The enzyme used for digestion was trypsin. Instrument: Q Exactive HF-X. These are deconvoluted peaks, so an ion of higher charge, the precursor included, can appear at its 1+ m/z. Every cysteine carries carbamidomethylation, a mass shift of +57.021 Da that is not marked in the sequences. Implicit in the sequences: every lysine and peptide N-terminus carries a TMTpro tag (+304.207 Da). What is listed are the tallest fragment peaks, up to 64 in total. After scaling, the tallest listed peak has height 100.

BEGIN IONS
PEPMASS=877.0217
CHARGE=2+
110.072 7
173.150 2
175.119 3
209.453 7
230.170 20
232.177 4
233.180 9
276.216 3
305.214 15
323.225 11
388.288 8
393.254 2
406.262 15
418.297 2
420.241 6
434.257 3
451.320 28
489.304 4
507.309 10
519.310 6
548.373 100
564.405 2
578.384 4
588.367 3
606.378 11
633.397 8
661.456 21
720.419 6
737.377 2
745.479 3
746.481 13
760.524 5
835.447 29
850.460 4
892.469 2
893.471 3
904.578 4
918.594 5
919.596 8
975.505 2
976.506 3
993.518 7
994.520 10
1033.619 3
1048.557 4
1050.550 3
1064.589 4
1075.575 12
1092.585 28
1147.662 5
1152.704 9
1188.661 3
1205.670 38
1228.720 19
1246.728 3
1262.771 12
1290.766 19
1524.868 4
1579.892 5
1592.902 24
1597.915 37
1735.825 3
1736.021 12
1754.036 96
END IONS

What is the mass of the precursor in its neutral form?
1752.029 Da, found by subtracting 1.00728 from the m/z and multiplying the difference by 2.

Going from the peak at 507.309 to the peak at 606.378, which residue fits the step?
That is a gap of 99.069, so it matches valine (V) (residue mass 99.068).

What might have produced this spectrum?
- TTVNN[+0.9840]GTVLPK (near certain)

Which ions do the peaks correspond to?
548.373 is y2; 1205.670 is b9; 835.447 is b5; 1092.585 is b8; 451.320 is y1; 661.456 is y3; 1228.720 is y9-H2O; 305.214 is tag ion; 406.262 is b1; 606.378 is b3; 507.309 is b2; 993.518 is b7; 720.419 is b4; 918.594 is y6; 1147.662 is y8; 760.524 is y4; 578.384 is a3; 1064.589 is a8; 1246.728 is y9; 588.367 is b3-H2O; 1033.619 is y7; 893.471 is b6+i; 975.505 is b7-H2O; 892.469 is b6

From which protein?
Echinoderm microtubule-associated protein-like 1 isoform X1 (EML1, A0A9F2WJP6), residues 64 to 74.

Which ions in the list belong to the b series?
b1, b2, b3, b4, b5, b6, b7, b8 and b9.

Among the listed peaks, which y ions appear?
y1, y2, y3, y4, y6, y7, y8 and y9.

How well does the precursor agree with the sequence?
That is an error of +0.6 ppm, since the calculated m/z is 877.0212.